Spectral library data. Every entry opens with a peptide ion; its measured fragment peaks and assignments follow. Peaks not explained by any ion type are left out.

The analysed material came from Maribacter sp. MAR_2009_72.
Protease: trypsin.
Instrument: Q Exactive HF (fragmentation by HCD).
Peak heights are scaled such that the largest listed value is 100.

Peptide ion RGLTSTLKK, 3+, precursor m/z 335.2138
(74.061,90) "y1++";
(84.081,49) "imm(K-NH3)";
(86.097,46) "imm(L/I)";
(129.102,100) "y1-H2O";
(130.086,17) "y1-NH3";
(147.112,31) "y1";
(205.629,10) "b4-H2O++";
(214.130,24) "b2";
(242.186,13) "internal-LK";
(245.173,8) "y4++";
(249.147,4) "b5-H2O++";
(257.197,6) "y2-H2O";
(258.182,4) "y2-NH3";
(275.209,20) "y2";
(288.689,8) "y5++";
(299.219,31) "a3";
(327.214,70) "b3";
(329.536,4) "precursor-NH3+++";
(388.292,15) "y3";
(400.267,5) "a4";
(410.252,24) "b4-H2O";
(428.263,20) "b4";
(487.296,4) "a5";
(489.341,15) "y4";
(497.282,15) "b5-H2O";
(515.291,6) "b5";
(576.370,20) "y5";
(616.340,4) "b6"
Confidence in the match: 0.99

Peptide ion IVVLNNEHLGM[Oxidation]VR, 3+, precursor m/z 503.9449
(110.071,42) "imm(H)";
(158.092,7) "y1-NH3";
(175.119,24) "y1";
(185.164,100) "a2";
(213.159,45) "b2";
(414.245,8) "y4-CH4SO";
(478.242,18) "y4";
(527.329,8) "y5-CH4SO";
(534.744,8) "y9-NH3++";
(543.259,23) "y9++";
(567.803,13) "y10-CH4SO++";
(591.330,16) "y5";
(599.801,25) "y10++";
(617.334,13) "y11-CH4SO++";
(640.820,7) "y11-NH3++";
(649.332,22) "y11++";
(698.863,6) "y12++";
(728.384,17) "y6";
(857.422,6) "y7";
(971.461,7) "y8";
(1021.514,9) "y9-CH4SO";
(1085.507,8) "y9"
Confidence in the match: 0.99

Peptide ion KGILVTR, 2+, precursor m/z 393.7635
(72.081,24) "imm(V)";
(84.081,100) "imm(K-NH3)";
(86.097,27) "imm(L/I)";
(101.107,5) "a1";
(112.088,2) "imm(R-NH3)";
(129.113,5) "imm(R)";
(169.097,10) "b2-NH3";
(175.119,20) "y1";
(186.123,6) "b2";
(276.167,2) "y2";
(282.181,5) "b3-NH3";
(284.197,3) "internal-GIL";
(299.209,4) "b3";
(375.235,10) "y3";
(385.250,24) "precursor-NH3++";
(488.318,18) "y4";
(601.400,7) "y5";
(658.424,21) "y6"
Confidence in the match: 0.99